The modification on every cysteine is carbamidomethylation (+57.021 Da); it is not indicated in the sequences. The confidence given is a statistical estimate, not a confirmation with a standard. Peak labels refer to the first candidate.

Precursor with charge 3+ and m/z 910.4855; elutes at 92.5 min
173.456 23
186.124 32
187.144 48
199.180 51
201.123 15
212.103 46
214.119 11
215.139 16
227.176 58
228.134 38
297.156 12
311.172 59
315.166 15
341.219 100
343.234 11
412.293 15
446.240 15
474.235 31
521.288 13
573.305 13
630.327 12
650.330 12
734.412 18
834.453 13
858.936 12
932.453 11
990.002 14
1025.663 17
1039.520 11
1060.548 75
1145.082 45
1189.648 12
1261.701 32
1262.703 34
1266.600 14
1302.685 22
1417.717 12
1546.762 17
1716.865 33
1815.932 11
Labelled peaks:
  186.124 internal-NV-CO
  199.180 a2
  212.103 internal-PN
  214.119 internal-NV
  227.176 b2
  228.134 internal-LN
  311.172 internal-NVP
  341.219 b3
  474.235 internal-PNVY
  521.288 y4
  573.305 internal-PNVYV
  630.327 internal-PNVYVG
  650.330 y5
  834.453 y7
  858.936 y15^2+
  990.002 y17^2+
  1060.548 y9
  1145.082 y20^2+
  1302.685 y11
  1417.717 y12
  1546.762 y13
  1716.865 y15
  1815.932 y16
First choice: ILNVPNVYVGIEDNKPEAIESMRK isolated at M+1 0.90
Elemental formula: C120H198N32O38S | Calculated monoisotopic mass: 2727.4266 Da | Backbone bonds with an ion: 13 of 23 | Measured neutral mass: 2728.435 Da (M+1 peak) | Residues the ladder does not order: P5-V7, G10-I11, N14-K15, P16-E17, A18-I19, S21-K24

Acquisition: Sample organism: Fusobacterium nucleatum subsp. nucleatum ATCC 23726. Sample details: strain: ATCC 23726; material: cells; genome: NZ_CP028109.1. Cleaved with trypsin. How were the spectra acquired? On Orbitrap Fusion, using HCD.